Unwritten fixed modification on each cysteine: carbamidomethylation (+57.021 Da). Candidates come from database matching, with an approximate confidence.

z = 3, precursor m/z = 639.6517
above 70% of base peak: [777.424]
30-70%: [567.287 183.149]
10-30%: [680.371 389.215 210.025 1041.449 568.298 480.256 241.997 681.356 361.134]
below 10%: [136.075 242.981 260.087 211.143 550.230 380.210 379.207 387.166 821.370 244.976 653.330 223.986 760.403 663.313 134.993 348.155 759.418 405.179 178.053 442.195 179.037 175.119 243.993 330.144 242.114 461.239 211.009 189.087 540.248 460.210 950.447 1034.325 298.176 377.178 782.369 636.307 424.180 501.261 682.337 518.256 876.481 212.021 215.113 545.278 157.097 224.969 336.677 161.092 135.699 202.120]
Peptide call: YGPSYITSGDVPLSTFGR [0.99]
PTMs: none
Monoisotopic mass: 1915.9316 Da
Intensity explained: 71%
Residues the ladder does not order: Y1-S4, Y5-T7, S8-D10, F16-G17
Interpreted peaks: imm(Y) 136.075 | int. TS-CO 161.092 | y1+ 175.119 | int. PL-CO 183.149 | int. TS 189.087 | int. PL 211.143 | y2-NH3+ 215.113 | int. GPS 242.114 | int. SGD 260.087 | int. PLS 298.176 | int. PSY-H2O 330.144 | int. PSY 348.155 | int. TSGD 361.134 | y3+ 379.207 | y7-H2O++ 380.210 | b4-H2O+ 387.166 | y7++ 389.215 | b4+ 405.179 | int. PSYI 461.239 | y4+ 480.256 | b5-H2O+ 550.230 | y5+ 567.287 | b6-H2O+ 663.313 | y6+ 680.371 | y7-H2O+ 759.418 | y7-NH3+ 760.403 | y7+ 777.424 | b7+ 782.369 | b10+ 1041.449

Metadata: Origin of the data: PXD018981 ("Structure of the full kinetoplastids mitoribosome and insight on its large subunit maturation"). Species listed for the study: Leishmania tarentolae and Trypanosoma cruzi cruzi. The enzyme used for digestion was trypsin. MS/MS acquired on Q Exactive.